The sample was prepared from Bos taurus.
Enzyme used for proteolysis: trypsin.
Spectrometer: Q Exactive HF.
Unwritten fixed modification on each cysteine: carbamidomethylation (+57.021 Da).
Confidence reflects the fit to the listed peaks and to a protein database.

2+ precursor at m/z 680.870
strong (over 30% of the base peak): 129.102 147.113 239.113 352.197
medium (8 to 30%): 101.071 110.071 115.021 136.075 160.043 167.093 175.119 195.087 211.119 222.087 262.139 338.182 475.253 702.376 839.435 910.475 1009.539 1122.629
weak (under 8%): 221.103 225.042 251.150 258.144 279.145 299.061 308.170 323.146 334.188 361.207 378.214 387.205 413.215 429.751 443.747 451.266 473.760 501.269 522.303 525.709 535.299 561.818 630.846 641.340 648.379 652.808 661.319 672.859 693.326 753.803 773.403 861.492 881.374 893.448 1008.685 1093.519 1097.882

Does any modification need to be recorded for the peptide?
No reportable modification.

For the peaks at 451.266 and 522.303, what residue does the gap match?
The observed gap, 71.037, agrees with the residue mass of alanine (A), 71.037.

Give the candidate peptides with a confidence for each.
{"THLVAHNINVDK": "99%"}

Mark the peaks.
110.07 is Imm-H, 129.10 is y1-H2O, 147.11 is y1, 211.12 is a2, 221.10 is b2-H2O, 239.11 is b2, 251.15 is int. HL, 262.14 is y2, 308.17 is int. VAH, 323.15 is int. AHN, 334.19 is b3-H2O, 352.20 is b3, 361.21 is y3, 387.21 is b7^2+, 443.75 is b8^2+, 451.27 is b4, 475.25 is y4, 522.30 is b5, 561.82 is y10^2+, 702.38 is y6, 773.40 is b7, 839.44 is y7, 893.45 is y8-NH3, 910.48 is y8, 1009.54 is y9, 1122.63 is y10

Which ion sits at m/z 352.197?
The ion observed at m/z 352.197 is b3. It represents the first 3 residues (THL), charge 1+.

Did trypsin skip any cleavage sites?
Zero.